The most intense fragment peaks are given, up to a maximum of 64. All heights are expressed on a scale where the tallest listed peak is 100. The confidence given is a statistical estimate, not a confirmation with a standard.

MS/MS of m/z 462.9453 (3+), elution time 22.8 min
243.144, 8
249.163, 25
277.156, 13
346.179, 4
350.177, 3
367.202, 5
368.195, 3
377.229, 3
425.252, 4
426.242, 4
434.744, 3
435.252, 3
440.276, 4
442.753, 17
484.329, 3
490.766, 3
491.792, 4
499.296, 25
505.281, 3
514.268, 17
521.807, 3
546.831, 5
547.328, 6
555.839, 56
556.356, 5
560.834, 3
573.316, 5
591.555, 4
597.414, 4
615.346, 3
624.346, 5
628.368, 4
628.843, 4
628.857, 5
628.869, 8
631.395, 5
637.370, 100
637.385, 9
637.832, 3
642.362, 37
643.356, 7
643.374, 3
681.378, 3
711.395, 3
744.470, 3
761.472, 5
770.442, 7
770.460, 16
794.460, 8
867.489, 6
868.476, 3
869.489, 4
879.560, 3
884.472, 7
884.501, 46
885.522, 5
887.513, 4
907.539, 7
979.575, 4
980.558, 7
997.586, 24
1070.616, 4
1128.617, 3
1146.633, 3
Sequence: IYLLNKKFYGK
Chance of being right: 99%
PTMs: none; Calculated mass: 1385.8071 Da; Precursor error: +5.0 ppm; Backbone bonds with an ion: 8 of 10; Source protein: Ras GTPase-activating-like protein IQGAP2 (Iqgap2, Q3UQ44); Neutral mass: 1385.814 Da
Peak assignments: y3 (367.202); y4 (514.268); y5 (642.362); y6 (770.460); y7 (884.501); y7 2+ (442.753); y8 (997.586); y8 2+ (499.296); y9 2+ (555.839); y10 2+ (637.370); y10 3+ (425.252); b2 (277.156); y8-NH3 (980.558); y9-NH3 2+ (547.328); y10-NH3 2+ (628.857); a2 (249.163); int(NK) (243.144); int(LNKK) (484.329)

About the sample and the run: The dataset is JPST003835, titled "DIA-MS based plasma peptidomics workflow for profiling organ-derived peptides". Source organism: Mus musculus. Digestion enzyme: none used. The instrument used was timsTOF HT.